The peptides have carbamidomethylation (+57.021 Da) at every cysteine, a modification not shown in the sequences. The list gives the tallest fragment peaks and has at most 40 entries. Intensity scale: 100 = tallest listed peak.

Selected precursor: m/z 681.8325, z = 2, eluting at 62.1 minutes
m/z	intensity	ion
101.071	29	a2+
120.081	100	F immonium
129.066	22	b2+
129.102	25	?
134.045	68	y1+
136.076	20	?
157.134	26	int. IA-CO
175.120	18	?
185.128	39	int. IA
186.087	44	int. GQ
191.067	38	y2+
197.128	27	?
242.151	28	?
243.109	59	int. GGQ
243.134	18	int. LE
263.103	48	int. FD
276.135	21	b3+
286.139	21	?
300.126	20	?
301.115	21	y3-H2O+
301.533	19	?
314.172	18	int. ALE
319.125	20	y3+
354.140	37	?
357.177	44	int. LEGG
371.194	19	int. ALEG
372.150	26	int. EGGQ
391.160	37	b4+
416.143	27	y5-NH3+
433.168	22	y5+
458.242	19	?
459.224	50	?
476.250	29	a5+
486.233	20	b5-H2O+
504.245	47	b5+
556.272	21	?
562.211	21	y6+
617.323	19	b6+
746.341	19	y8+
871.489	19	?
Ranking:
#1 GAFDLIALEGGQGD [99%]
Monoisotopic mass: 1361.6463 Da
Cleavages seen: 10 of 13
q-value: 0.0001
Residues whose order the peaks leave open: G1-A2, A7-L8

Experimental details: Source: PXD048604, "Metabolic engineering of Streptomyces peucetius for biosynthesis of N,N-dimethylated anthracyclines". Species: Streptomyces peucetius subsp. caesius. Digestion protease: trypsin. Instrument: Q Exactive HF (fragmentation by HCD).